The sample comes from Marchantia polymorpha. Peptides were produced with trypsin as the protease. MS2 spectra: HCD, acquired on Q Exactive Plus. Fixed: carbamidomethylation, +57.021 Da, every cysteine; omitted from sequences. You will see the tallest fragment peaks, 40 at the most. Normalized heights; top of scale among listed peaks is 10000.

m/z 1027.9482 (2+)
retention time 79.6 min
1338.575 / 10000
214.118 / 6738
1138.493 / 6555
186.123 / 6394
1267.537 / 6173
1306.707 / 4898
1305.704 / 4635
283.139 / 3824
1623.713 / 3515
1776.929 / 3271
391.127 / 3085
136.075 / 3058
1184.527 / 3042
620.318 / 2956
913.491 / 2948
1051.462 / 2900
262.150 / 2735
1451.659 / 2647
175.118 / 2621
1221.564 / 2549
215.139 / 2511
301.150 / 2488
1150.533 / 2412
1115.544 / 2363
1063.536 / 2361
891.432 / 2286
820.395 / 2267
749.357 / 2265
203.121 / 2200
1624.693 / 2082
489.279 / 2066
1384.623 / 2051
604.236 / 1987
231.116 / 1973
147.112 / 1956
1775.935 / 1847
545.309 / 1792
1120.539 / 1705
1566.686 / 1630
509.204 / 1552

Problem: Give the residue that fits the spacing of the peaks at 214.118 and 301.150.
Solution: Spacing 87.032 -> serine (S), residue mass 87.032.

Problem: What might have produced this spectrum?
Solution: NVSMGDIAESCAAEMNISR
Chance of being right: 99%

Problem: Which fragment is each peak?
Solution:
| m/z | ion |
|---|---|
| 1338.575 | y_12 |
| 214.118 | b_2 |
| 1138.493 | y_10 |
| 186.123 | a_2 |
| 1267.537 | y_11 |
| 283.139 | b_3-H2O |
| 1623.713 | y_15 |
| 391.127 | int(SMGD) |
| 620.318 | y_5 |
| 1051.462 | y_9 |
| 262.150 | y_2 |
| 1451.659 | y_13 |
| 175.118 | y_1 |
| 301.150 | b_3 |
| 891.432 | y_8 |
| 820.395 | y_7 |
| 749.357 | y_6 |
| 489.279 | y_4 |
| 604.236 | b_6 |
| 1566.686 | y_14 |

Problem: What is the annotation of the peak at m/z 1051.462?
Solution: m/z 1051.462 represents y_9, namely the last 9 residues (CAAEMNISR), charge 1+.

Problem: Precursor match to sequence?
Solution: Against the calculated m/z of 1027.9506, the error is -2.4 ppm.

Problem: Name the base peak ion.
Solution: m/z 1338.575 represents y_12, namely the last 12 residues (AESCAAEMNISR), charge 1+.

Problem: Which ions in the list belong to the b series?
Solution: b2, b3 and b6.